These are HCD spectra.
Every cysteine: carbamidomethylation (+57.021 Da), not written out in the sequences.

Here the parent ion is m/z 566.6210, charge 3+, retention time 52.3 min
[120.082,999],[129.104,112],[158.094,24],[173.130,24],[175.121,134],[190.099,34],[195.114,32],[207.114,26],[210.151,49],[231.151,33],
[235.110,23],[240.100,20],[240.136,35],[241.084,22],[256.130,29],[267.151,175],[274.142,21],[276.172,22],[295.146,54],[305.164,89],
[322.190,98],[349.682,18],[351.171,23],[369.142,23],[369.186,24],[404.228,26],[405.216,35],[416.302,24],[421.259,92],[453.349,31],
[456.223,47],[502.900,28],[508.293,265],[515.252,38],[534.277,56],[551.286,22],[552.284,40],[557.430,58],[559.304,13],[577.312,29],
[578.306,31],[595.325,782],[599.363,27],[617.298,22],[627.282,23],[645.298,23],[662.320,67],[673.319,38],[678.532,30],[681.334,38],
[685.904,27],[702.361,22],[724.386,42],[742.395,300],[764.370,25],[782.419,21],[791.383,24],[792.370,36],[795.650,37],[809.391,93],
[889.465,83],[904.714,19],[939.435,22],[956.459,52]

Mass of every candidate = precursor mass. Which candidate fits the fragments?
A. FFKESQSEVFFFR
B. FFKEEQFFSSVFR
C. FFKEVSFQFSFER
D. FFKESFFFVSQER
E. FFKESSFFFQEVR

B
Matches among the b and y ions: 5 for A, 13 for B, 4 for C, 4 for D and 4 for E.

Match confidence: 99%
Explained peaks:
y1	175.121
y2	322.190
y3	421.259
y4	508.293
y5	595.325
y6	742.395
y7	889.465
y11 2+	702.361
b2	295.146
b4	552.284
b5	681.334
b6	809.391
b7	956.459
y1-NH3	158.094
y2-NH3	305.164
y5-H2O	577.312
y6-H2O	724.386
b4-H2O	534.277
b6-H2O	791.383
b6-NH3	792.370
b7-NH3	939.435
a2	267.151
int. FS-CO	207.114
int. FS	235.110
int. SSV-H2O	256.130
int. SSV	274.142
int. FK	276.172
int. FKE	405.216
int. KEEQ	515.252
immonium F	120.082